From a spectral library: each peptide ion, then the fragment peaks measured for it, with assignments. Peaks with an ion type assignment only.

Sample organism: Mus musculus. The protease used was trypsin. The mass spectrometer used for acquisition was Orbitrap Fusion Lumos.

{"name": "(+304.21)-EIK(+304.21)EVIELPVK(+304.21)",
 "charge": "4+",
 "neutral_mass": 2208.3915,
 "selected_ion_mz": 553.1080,
 "Mz": [305.216,434.249,451.322,550.394,554.853,604.387,647.441,660.927,725.449],
 "intensity": [2073,1806,10000,3253,8574,9216,5025,2289,3420],
 "ion": ["tag ion","b1","y1","y2","b4 2+","b5 2+","y3","b6 2+","b7 2+"]}
ID confidence: 99%